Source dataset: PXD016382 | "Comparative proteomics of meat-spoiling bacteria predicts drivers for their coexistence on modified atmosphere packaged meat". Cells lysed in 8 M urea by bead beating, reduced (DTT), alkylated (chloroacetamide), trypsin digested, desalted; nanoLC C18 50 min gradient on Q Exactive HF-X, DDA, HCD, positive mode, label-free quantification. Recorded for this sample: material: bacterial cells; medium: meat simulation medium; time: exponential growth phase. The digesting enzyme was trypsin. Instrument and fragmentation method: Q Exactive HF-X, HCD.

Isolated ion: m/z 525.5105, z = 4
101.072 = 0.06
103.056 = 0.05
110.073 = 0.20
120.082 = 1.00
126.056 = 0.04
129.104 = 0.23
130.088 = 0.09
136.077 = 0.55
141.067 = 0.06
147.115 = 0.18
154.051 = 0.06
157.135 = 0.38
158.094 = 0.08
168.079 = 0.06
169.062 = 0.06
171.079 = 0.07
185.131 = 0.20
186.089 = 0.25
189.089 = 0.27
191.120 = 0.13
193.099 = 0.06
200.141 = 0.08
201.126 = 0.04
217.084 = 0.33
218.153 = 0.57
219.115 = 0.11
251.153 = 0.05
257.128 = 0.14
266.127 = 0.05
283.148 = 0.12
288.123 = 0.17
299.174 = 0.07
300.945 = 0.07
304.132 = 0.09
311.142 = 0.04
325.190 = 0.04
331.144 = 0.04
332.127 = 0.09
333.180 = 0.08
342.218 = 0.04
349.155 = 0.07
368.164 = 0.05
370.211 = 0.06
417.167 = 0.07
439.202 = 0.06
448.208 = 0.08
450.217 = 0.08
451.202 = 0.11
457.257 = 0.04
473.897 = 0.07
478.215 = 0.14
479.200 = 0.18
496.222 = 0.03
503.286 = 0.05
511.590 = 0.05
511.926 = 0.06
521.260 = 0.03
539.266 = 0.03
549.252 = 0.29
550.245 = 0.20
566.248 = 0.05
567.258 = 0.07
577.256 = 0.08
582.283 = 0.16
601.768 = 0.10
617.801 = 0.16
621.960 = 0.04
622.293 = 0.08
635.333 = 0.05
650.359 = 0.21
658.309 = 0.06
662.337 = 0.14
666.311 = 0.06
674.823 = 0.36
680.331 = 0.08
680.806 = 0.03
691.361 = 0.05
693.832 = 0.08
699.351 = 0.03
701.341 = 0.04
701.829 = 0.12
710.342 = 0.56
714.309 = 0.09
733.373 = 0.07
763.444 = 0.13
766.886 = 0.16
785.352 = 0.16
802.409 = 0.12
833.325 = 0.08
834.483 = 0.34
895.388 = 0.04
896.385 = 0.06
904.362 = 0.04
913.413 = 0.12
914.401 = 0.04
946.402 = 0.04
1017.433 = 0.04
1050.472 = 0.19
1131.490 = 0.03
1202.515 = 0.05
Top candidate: QGYFALANAIHQAHEDDAK (99%)
Modifications: none; Molecular formula: C92H135N27O30; Precursor mass error: +12.4 ppm; Explained intensity: 72%; Bond coverage: 17 of 18; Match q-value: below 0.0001; Observed mass: 2098.013 Da; Stretches of unproven order: Q1-G2
Fragment assignments: 101.072 = a1, 110.073 = imm(H), 120.082 = imm(F), 129.104 = y1-H2O, 130.088 = y1-NH3, 136.077 = imm(Y), 147.115 = y1, 157.135 = internal AL-CO, 158.094 = a2, 168.079 = b2-H2O, 169.062 = b2-NH3, 185.131 = internal AL, 186.089 = b2, 191.120 = internal FA-CO, 200.141 = y2-H2O, 201.126 = y2-NH3, 218.153 = y2, 219.115 = internal FA, 251.153 = internal IH, 257.128 = internal ANA, 266.127 = internal HQ, 283.148 = internal YF-CO, 299.174 = internal LAN, 311.142 = internal YF, 331.144 = b3-H2O, 332.127 = b3-NH3, 333.180 = y3, 349.155 = b3, 368.164 = internal GYF, 370.211 = internal ALAN, 439.202 = internal GYFA, 448.208 = y4, 450.217 = y12+++, 473.897 = y13+++, 478.215 = b4-H2O, 479.200 = b4-NH3, 496.222 = b4, 511.590 = y14+++, 511.926 = y14+++ isotope, 521.260 = precursor-NH3++++, 539.266 = a5, 549.252 = b5-H2O, 567.258 = b5, 577.256 = y5, 582.283 = y10++, 617.801 = y11++, 662.337 = b6-H2O, 666.311 = y12-NH3++, 674.823 = y12++, 701.341 = y13-H2O++, 701.829 = y13-NH3++, 710.342 = y13++, 714.309 = y6, 733.373 = b7-H2O, 766.886 = y14++, 785.352 = y7, 802.409 = y15++, 896.385 = y8-NH3, 913.413 = y8, 1050.472 = y9